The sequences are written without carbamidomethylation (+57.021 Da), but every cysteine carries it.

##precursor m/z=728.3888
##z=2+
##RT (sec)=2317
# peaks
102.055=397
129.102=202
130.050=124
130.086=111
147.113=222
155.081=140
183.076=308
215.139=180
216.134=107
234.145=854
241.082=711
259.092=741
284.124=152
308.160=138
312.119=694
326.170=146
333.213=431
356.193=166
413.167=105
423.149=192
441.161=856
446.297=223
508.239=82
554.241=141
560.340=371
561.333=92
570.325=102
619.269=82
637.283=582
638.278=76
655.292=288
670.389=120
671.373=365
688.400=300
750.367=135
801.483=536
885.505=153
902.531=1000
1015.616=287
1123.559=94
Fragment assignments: y1 147.113 | y2 234.145 | y3 333.213 | y4 446.297 | y5 560.340 | y6 688.400 | y7 801.483 | y8 902.531 | y9 1015.616 | b2 183.076 | b3 312.119 | b4 441.161 | b5 554.241 | b6 655.292 | b10 1123.559 | y1-H2O 129.102 | y1-NH3 130.086 | y2-H2O 216.134 | y6-H2O 670.389 | y6-NH3 671.373 | y8-NH3 885.505 | b4-H2O 423.149 | b6-H2O 637.283 | b7-H2O 750.367 | a2 155.081 | a3 284.124 | a4 413.167 | internal-LT 215.139 | internal-EE-H2O 241.082 | internal-EE 259.092 | internal-LQN 356.193 | Imm-E 102.055
Plausible peptides:
* [Gln->pyro-Glu]-QAEELTLQNLVSK (99%)
Calculated mass: 1454.7617 Da | Precursor error: +0.9 ppm | Neutral mass: 1454.763 Da

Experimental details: The biological material was derived from Ursus arctos arctos. Proteolytic enzyme: trypsin. Acquisition details: instrument Q Exactive HF, fragmentation HCD.